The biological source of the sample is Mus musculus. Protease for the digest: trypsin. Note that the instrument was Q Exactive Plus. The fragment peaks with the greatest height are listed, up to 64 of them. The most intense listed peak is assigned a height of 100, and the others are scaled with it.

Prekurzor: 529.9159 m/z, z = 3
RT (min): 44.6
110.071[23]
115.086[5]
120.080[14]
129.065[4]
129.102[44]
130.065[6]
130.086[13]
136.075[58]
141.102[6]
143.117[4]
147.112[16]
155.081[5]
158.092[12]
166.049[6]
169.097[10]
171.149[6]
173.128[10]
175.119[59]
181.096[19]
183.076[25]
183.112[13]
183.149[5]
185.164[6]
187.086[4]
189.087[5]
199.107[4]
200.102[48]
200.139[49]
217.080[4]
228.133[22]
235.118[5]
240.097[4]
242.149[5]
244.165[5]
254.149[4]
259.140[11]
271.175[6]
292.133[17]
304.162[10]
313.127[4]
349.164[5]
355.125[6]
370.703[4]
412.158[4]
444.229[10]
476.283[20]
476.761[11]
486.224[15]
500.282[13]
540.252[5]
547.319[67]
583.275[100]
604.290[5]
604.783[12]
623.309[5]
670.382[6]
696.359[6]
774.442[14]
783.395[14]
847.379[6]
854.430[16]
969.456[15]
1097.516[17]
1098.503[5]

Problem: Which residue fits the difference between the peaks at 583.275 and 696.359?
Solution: Taking the difference yields 113.084, in agreement with leucine or isoleucine (L/I), residue mass 113.084.

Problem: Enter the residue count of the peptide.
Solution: It has 13 residues.

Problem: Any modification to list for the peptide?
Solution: Yes. Present: propionamide on C12.

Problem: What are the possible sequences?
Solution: AQYQQDASLPHC[Propionamide]R, 90%

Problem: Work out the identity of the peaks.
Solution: 110.071 [imm(H)]; 136.075 [imm(Y)]; 158.092 [y1-NH3]; 175.119 [y1]; 183.076 [b2-NH3]; 200.102 [b2]; 235.118 [internal-PH]; 349.164 [y2]; 486.224 [y3]; 540.252 [y9-H2O(2+)]; 583.275 [y4]; 604.290 [y10-H2O(2+)]; 604.783 [y10-NH3(2+)]; 696.359 [y5]; 783.395 [y6]; 854.430 [y7]; 969.456 [y8]; 1097.516 [y9]

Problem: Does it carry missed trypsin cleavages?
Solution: It has none.